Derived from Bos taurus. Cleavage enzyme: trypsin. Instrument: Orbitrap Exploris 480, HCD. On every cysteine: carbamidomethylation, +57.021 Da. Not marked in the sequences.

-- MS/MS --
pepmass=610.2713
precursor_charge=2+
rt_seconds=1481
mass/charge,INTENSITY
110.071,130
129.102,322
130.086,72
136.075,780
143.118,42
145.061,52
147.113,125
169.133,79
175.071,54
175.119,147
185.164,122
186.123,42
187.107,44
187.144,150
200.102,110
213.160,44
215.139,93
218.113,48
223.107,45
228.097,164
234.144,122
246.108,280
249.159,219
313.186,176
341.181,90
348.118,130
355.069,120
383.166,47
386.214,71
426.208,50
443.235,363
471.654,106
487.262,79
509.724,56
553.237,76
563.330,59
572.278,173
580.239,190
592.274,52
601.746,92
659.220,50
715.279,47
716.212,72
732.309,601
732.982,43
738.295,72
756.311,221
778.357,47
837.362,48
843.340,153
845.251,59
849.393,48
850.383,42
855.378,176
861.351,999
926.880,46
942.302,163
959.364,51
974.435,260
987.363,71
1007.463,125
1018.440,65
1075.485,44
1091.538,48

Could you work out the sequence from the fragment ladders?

The precursor ion at m/z 610.2713 carries charge 2+, so its neutral mass is 1218.528 Da.

Stepping through the y ions from the C-terminus, beginning from water plus a proton (19.018):
y1 175.119: +156.101 = R
y3 386.214: +211.095 = maybe N + P; order not shown
y4 443.235: +57.021 = G
y5 572.278: +129.043 = E
y6 732.309: +160.031 = C(+57.02)
y7 861.351: +129.042 = E
y8 974.435: +113.084 = L/I
y9 1075.485: +101.050 = T
MH+ - last y ion: 144.05 = maybe G + S; order not shown

Take a proton (1.007) as the start and read the b series from the N-terminus:
b2 145.061: +144.054 = maybe G + S; order not shown
b3 246.108: +101.047 = T

Partial sequence: {144.054}TLECEG{211.095}R. Mass does not tell L from I, so L stands for either.

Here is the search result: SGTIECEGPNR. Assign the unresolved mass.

SG accounts for the 144.054 gap (calc. 144.053).
PN accounts for the 211.095 gap (calc. 211.096).
Whole peptide: calculated 1218.530 Da, measured 1218.528.

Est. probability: 99%
Fragment annotation: 145.061 (b2), 175.119 (y1), 187.144 (int(TI-CO)), 215.139 (int(TI)), 218.113 (a3), 228.097 (b3-H2O), 246.108 (b3), 341.181 (b4-H2O), 386.214 (y3), 426.208 (y4-NH3), 443.235 (y4), 572.278 (y5), 715.279 (y6-NH3), 732.309 (y6), 843.340 (y7-H2O), 861.351 (y7), 974.435 (y8), 1075.485 (y9)